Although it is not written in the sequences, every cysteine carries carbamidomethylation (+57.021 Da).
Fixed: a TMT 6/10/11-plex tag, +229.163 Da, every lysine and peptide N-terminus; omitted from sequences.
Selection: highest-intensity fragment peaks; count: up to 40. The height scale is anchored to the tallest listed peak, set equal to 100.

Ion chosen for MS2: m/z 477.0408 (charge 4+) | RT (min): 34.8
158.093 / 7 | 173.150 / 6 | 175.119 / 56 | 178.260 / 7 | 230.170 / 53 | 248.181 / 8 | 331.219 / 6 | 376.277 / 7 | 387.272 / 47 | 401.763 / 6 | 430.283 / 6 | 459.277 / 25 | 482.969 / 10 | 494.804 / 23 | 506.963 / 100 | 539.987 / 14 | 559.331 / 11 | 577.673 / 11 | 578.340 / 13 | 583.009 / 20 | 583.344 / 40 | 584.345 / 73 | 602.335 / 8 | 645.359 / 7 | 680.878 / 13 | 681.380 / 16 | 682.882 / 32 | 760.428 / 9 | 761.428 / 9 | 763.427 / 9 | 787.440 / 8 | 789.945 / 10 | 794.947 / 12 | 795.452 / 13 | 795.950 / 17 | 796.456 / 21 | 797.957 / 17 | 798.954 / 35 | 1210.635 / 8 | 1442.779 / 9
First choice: TNKDEKDVLR (99%)
Modifications: only the fixed ones; Chemical formula: C74[13C]12H148N19[15N]3O25; Matched intensity: 44%; Bonds covered: 7 of 9; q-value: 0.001; Source protein: Nucleolar protein 1 (Nop2, G3GUM9); Location: 459-468; Observed mass: 1904.134 Da; Order taken from the database: N2-K3, K6-D7
Ion assignments:
- 158.09: y1-NH3
- 175.12: y1
- 230.17: intact tag
- 331.22: b1
- 387.27: y3
- 401.76: b3(2+)
- 430.28: y5(2+)
- 459.28: b4(2+)
- 494.80: y6(2+)
- 506.96: b7(3+)
- 539.99: b8(3+)
- 602.34: internal KDE

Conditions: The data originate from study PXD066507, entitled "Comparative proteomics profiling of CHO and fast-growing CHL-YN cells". This sample is of Cricetulus griseus origin. Experimental condition: tmt channels: CHO-K1-IgG cells, CHL-YN-IgG cells, lung tissue (triplicates); fraction: 12. Peptides were generated by digestion with trypsin. Spectra were recorded on Orbitrap Fusion Lumos using HCD fragmentation.